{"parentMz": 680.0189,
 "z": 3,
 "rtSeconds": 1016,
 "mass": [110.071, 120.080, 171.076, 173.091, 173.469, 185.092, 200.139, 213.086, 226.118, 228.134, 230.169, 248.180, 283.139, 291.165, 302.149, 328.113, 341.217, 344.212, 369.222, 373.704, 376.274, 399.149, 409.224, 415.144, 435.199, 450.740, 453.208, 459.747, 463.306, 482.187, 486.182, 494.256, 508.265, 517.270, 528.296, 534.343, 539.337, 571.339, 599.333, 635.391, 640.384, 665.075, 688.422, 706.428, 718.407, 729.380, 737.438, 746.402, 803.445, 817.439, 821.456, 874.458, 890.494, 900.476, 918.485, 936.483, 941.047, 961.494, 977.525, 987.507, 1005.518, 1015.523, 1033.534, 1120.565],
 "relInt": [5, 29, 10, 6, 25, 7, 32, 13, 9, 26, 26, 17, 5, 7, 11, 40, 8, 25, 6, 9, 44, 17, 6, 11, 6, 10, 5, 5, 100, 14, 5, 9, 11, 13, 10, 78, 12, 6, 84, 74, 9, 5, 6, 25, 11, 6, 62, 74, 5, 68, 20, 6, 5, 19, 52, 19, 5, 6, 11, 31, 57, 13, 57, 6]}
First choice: [TMT6plex]-NPSAFATSPDDATASK[TMT6plex]
Probability: 99%
Chemical formula: C82[13C]8H142N20[15N]2O31 | Theoretical neutral mass: 2037.0420 Da | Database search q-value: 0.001 | Organism: Chaetomium thermophilum | Measured neutral mass: 2037.035 Da | Residues whose order the peaks leave open: P2-S3
Ion assignments:
376.274,y1
463.306,y2
534.343,y3
635.391,y4
706.428,y5
821.456,y6
936.483,y7
1033.534,y8
517.270,y8++
1120.565,y9
344.212,b1
528.296,b3
599.333,b4
746.402,b5
817.439,b6
918.485,b7
1005.518,b8
688.422,y5-H2O
803.445,y6-H2O
1015.523,y8-H2O
508.265,y8-H2O++
729.380,b5-NH3
900.476,b7-H2O
987.507,b8-H2O
571.339,a4
718.407,a5
890.494,a7
977.525,a8
173.091,internal AT
185.092,internal PS
213.086,internal PD
328.113,internal PDD
399.149,internal PDDA
415.144,internal SPDD
120.080,imm(F)
230.169,whole tag

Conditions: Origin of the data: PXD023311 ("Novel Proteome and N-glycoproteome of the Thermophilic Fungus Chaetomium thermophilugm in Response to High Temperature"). Species sampled: Thermochaetoides thermophila. Recorded for this sample: strain: CGMCC 3.17990; material: mycelium; medium: CCM medium; time: 3 days growth; temperature: 30, 50 and 55 °C mixed in one TMT set; fraction: 14. Peptides were generated by digestion with trypsin. The spectra come from Q Exactive Plus, and fragmentation was by HCD.